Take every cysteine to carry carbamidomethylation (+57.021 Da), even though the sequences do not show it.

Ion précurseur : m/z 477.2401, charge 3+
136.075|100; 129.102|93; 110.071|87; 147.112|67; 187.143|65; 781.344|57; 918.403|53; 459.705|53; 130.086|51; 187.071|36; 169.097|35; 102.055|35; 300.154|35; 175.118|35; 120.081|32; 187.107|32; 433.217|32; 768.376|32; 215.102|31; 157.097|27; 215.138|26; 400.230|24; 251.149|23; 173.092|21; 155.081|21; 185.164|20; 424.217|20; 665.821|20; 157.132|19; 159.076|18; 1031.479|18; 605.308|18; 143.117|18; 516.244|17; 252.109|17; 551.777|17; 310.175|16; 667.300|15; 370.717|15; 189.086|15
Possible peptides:
#1 VDALLHNQDNYK [99%]
Molecular formula: C62H96N18O21; Precursor mass error: -0.9 ppm; Share of listed intensity explained: 63%; Backbone bonds with an ion: 9 of 11; Residues whose order the peaks leave open: A3-L4, Q8-D9
Marked peaks: 147.112 (y1) | 310.175 (y2) | 424.217 (y3) | 667.300 (y5) | 781.344 (y6) | 918.403 (y7) | 459.705 (y7^2) | 1031.479 (y8) | 516.244 (y8^2) | 665.821 (y11^2) | 215.102 (b2) | 129.102 (y1-H2O) | 130.086 (y1-NH3) | 187.107 (a2) | 159.076 (internal-DA-CO) | 187.071 (internal-DA) | 251.149 (internal-LH) | 252.109 (internal-HN) | 300.154 (internal-DAL) | 110.071 (immonium H) | 136.075 (immonium Y)

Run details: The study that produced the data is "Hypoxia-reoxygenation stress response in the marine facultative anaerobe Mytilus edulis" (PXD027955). Sample: Mytilus edulis. Sample details: material: digestive gland mitochondria; extract: phosphoprotein enrichment; treatment: normoxic control. Digestion protease: trypsin. Source instrument: Q Exactive.